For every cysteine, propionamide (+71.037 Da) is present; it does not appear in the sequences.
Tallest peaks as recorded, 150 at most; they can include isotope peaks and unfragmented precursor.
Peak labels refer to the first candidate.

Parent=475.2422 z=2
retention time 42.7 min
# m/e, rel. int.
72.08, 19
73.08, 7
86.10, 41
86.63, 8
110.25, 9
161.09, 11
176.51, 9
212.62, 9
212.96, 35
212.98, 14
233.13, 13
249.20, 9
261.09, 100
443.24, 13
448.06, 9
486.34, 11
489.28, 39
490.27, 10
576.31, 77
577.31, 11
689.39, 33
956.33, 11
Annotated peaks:
- y5, 489.28
- y6, 576.31
- y7, 689.39
- b2, 261.09
- precursor-CH4SO++, 443.24
- immonium L/I, 86.10
- y6 iso1, 577.31
Interpretation: [+42.0106]-AM[+15.9949]ISGLSGR
Posterior probability: 0.90
Runners-up: none in contention
Monoisotopic mass: 948.4699 Da | Matched intensity: 63% | Bond coverage: 3 of 8 | Protein's organism: Bos taurus | Stretches of unproven order: A1-M2, G5-R9

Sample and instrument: Material from Bos taurus was analysed. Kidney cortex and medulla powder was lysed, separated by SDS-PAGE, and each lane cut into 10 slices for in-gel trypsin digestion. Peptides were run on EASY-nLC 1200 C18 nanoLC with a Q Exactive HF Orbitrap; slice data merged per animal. Proteins were cut into peptides with trypsin. What were the spectra measured on? Q Exactive HF.